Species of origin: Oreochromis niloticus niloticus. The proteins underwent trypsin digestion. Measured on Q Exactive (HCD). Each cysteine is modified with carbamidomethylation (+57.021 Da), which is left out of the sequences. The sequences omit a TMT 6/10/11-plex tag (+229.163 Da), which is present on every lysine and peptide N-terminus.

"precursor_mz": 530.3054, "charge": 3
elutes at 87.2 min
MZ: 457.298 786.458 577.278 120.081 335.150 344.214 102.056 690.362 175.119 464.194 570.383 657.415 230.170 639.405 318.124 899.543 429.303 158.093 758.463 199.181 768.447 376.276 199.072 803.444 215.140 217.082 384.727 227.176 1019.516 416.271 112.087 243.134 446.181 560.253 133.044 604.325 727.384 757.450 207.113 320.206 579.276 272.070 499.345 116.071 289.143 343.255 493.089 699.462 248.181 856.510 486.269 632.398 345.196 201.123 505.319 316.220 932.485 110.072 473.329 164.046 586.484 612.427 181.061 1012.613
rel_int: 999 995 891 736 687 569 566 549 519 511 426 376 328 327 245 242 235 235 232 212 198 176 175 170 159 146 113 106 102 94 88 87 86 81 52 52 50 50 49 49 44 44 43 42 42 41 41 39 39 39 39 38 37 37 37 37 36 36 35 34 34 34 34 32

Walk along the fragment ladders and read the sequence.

The precursor appears at m/z 530.3054 with charge 3+; its neutral mass is 1587.894 Da.

The y ladder begins at 19.018 (water plus a proton) and is read from the C-terminus:
y1 175.119: +156.101 = R
y2 335.150: +160.031 = C(+57.02)
y3 464.194: +129.044 = E
y4 577.278: +113.084 = L/I
y5 690.362: +113.084 = L/I
y6 803.444: +113.082 = L/I
y7 932.485: +129.041 = E
y8 1019.516: +87.031 = S
Gap from the last y ion to MH+: 569.39 = unidentified residues

From a start of one proton (1.007), the b ions read from the N-terminal end:
b1 344.214: +343.207 = N with the terminal +229.16
b2 457.298: +113.084 = L/I
b3 570.383: +113.085 = L/I
b4 657.415: +87.032 = S
b5 786.458: +129.043 = E
b6 899.543: +113.085 = L/I

Result: NILSELLLECR, 1587.886 Da (calculated). Caveat: nothing in these steps tells L from I.

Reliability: 0.99
Ion assignments: imm(E) at 102.056, imm(R-17) at 112.087, imm(C(cam)) at 133.044, y1-17 at 158.093, y1 at 175.119, internal SE-18 at 199.072, internal IL-28 at 199.181, internal LS at 201.123, internal EL-28 at 215.140, internal SE at 217.082, internal IL at 227.176, whole tag at 230.170, internal EL at 243.134, y4^2+ at 289.143, a1 at 316.220, y2-17 at 318.124, y2 at 335.150, b1 at 344.214, a2 at 429.303, y3-18 at 446.181, b2 at 457.298, y3 at 464.194, y4-17 at 560.253, b3 at 570.383, y4 at 577.278, b4-18 at 639.405, b4 at 657.415, y5 at 690.362, a5 at 758.463, b5-18 at 768.447, b5 at 786.458, y6 at 803.444, b6 at 899.543, y7 at 932.485, y8 at 1019.516